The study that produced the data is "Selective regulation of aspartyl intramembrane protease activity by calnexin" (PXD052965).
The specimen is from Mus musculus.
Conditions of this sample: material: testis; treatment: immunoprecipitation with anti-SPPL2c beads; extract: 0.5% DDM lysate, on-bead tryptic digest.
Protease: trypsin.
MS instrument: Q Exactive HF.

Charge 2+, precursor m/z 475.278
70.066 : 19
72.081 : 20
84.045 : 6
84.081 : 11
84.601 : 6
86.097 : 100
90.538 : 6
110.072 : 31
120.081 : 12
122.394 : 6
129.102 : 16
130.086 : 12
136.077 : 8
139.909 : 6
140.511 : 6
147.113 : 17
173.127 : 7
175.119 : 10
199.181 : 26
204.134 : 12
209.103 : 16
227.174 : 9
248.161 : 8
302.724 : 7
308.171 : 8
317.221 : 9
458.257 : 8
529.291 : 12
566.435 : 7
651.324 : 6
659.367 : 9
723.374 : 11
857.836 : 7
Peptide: HAVIPDLGK (99%)
Modified residues: none
Monoisotopic mass: 948.5393 Da
Share of listed intensity explained: 62%
Backbone bonds with an ion: 6 of 8
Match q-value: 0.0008
Species: Mus musculus
Neutral mass: 948.541 Da
Stretches of unproven order: H1-A2, P5-D6
Peak identities: {"147.11": "y1 +K", "204.13": "y2 +G", "317.22": "y3 +L", "529.29": "y5 +PD", "209.10": "b2 +HA", "308.17": "b3 +V", "129.10": "y1-H2O", "130.09": "y1-NH3", "70.07": "P immonium", "72.08": "V immonium", "84.08": "K-NH3 immonium", "86.10": "L/I immonium", "110.07": "H immonium"}